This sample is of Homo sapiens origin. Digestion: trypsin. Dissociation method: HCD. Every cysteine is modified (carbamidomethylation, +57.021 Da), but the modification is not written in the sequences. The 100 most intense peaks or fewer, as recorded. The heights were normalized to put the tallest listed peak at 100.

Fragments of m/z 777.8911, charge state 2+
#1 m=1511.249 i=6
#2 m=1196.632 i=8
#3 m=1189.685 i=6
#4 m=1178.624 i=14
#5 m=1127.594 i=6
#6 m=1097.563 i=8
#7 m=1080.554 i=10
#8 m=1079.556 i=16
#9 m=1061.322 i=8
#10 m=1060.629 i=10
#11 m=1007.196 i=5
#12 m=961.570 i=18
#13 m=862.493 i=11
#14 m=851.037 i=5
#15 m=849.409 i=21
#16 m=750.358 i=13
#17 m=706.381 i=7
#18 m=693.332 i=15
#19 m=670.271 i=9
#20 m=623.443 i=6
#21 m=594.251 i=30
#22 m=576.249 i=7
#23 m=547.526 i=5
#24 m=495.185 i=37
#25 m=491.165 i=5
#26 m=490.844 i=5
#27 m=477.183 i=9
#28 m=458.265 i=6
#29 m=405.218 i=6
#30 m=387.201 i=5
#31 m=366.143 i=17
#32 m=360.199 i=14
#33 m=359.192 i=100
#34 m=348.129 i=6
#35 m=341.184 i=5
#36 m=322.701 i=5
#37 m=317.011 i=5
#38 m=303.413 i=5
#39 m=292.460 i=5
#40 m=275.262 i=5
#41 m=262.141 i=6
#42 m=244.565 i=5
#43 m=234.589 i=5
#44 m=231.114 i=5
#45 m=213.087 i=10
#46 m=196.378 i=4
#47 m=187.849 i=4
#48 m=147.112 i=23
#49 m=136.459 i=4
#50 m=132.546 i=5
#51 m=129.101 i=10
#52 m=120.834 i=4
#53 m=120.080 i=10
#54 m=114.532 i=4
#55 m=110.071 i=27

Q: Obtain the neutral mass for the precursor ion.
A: With 1.00728 as the proton mass, (m/z − 1.00728) × 2 = 1553.768 Da.

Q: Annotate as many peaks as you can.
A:
147.112 → y_1 +K
262.141 → y_2 +D
359.192 → y_3 +P
458.265 → y_4 +V
706.381 → y_6 +FT
366.143 → b_3 +(+42.01)-EGH
495.185 → b_4 +E
594.251 → b_5 +V
693.332 → b_6 +V
750.358 → b_7 +G
849.409 → b_8 +V
129.101 → y_1-H2O
341.184 → y_3-H2O
348.129 → b_3-H2O
477.183 → b_4-H2O
576.249 → b_5-H2O
213.087 → internal PD
110.071 → Imm-H
120.080 → Imm-F
360.199 → y_3 13C

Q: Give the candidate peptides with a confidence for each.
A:
  (+42.01)-EGHEVVGVFTVPDK, 99%

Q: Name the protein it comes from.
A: Cytosolic 10-formyltetrahydrofolate dehydrogenase (ALDH1L1, O75891), residues 22 to 35.